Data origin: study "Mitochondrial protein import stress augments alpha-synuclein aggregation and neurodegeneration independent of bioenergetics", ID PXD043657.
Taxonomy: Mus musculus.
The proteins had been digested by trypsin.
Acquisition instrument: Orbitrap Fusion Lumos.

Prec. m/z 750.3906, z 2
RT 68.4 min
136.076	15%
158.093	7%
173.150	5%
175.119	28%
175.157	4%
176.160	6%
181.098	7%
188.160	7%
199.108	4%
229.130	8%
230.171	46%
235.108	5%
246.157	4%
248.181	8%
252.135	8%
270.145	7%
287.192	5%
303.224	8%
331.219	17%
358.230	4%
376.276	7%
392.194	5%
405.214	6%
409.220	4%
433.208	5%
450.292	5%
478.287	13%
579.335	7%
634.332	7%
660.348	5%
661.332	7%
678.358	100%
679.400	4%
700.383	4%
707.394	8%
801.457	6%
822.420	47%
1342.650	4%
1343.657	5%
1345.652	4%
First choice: (tmt)-TFTQDPTAYAR (near certain, 99%)
PTMs: a TMT 6/10/11-plex tag on the N-terminus; Bonds covered: 8 of 10; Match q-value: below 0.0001; Source protein: Exocyst complex component 3-like protein 4 (Exoc3l4, Q6DIA2); Taxon: Mus musculus; Neutral mass: 1498.767 Da; Residues whose order the peaks leave open: P6-A8
Fragment annotation: y1 = 175.12; y2 = 246.16; y3 = 409.22; y6 = 678.36; b1 = 331.22; b2 = 478.29; b3 = 579.34; b4 = 707.39; b5 = 822.42; y1-NH3 = 158.09; y2-NH3 = 229.13; y3-NH3 = 392.19; y6-H2O = 660.35; y6-NH3 = 661.33; a1 = 303.22; a2 = 450.29; a4 = 679.40; internal PT-H2O = 181.10; internal PT = 199.11; internal AY = 235.11; internal PTA-H2O = 252.14; internal PTA = 270.15; internal PTAY = 433.21; immonium Y = 136.08; cleaved tag = 230.17